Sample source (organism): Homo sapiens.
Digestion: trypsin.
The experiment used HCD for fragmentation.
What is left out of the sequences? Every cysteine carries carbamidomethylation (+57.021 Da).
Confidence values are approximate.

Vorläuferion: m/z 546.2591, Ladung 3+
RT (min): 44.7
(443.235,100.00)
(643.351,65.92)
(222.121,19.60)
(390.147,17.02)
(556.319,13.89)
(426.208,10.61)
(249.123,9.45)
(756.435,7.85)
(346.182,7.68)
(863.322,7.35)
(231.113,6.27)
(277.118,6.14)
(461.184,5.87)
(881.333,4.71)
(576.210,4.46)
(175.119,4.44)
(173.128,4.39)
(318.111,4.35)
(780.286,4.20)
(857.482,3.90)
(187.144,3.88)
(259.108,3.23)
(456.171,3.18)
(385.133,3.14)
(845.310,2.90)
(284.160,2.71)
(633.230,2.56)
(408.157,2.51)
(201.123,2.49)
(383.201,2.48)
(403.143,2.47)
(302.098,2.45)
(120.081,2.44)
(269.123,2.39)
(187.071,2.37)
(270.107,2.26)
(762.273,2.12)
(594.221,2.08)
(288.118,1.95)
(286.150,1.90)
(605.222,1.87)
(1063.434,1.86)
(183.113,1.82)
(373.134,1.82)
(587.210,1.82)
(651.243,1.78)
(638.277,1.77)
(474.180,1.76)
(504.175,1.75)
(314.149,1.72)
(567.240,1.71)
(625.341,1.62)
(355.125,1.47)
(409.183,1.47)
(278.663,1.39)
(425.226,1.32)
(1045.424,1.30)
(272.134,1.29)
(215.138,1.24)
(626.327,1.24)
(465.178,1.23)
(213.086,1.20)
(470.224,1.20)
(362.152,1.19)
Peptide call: EFMADGETISLPGNR
Estimated probability: 0.99
Alternatives: none
Error: -0.5 ppm | Protein: Arf-GAP with dual PH domain-containing protein 2 (ADAP2, Q9NPF8) | Location: 121-135 | Protein's organism: Homo sapiens | Residues the ladder does not order: E1-F2, A4-D5, G13-N14
Peak identities: 120.08 (immonium F); 173.13 (int IS-CO); 175.12 (y1+); 183.11 (int IS-H2O); 187.07 (int AD); 187.14 (int TI-CO); 201.12 (int IS); 215.14 (int TI); 222.12 (y4++); 249.12 (a2+); 259.11 (b2-H2O+); 269.12 (int PGN); 270.11 (int GET-H2O); 272.13 (y2-NH3+); 277.12 (b2+); 278.66 (y5++); 288.12 (int GET); 302.10 (int DGE); 318.11 (int MAD); 346.18 (y3+); 373.13 (int ADGE); 390.15 (b3-H2O+); 403.14 (int DGET); 408.16 (b3+); 425.23 (y4-H2O+); 426.21 (y4-NH3+); 443.24 (y4+); 461.18 (b4-H2O+); 465.18 (int FMAD); 556.32 (y5+); 576.21 (b5-H2O+); 594.22 (b5+); 625.34 (y6-H2O+); 626.33 (y6-NH3+); 633.23 (b6-H2O+); 643.35 (y6+); 651.24 (b6+); 756.44 (y7+); 762.27 (b7-H2O+); 780.29 (b7+); 857.48 (y8+); 863.32 (b8-H2O+); 881.33 (b8+); 1063.43 (b10-H2O+)